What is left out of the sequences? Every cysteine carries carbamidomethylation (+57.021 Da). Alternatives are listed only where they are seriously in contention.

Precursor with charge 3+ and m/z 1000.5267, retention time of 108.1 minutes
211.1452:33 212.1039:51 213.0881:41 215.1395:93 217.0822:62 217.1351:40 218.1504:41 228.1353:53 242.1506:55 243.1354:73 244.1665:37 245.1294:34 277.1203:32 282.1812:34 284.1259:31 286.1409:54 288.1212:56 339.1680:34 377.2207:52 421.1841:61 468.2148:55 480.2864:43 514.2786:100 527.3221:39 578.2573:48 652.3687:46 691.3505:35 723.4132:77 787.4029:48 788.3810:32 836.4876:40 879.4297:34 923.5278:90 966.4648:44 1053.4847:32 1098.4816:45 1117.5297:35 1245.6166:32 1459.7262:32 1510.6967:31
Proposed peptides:
1. AIGYPAITLVSEEDPFMEISLAATYVAK: strong, 90%
Calculated monoisotopic mass: 2998.5249 Da
Intensity explained: 24%
Backbone bonds with an ion: 8 of 27
Annotation:
* 923.5278 = y9
* 723.4132 = y7
* 242.1506 = b3
* 652.3687 = y6
* 480.2864 = y4
* 218.1504 = y2
* 836.4876 = y8
* 282.1812 = internal PAI
* 1459.7262 = b14

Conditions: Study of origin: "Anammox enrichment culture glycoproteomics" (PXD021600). Species listed for the study: Candidatus Kuenenia stuttgartensis and Candidatus Brocadia sapporoensis. Recorded for this sample: material: enrichment culture biomass. The digest was prepared with trypsin. The measurements used Q Exactive as the mass spectrometer and HCD for fragmentation.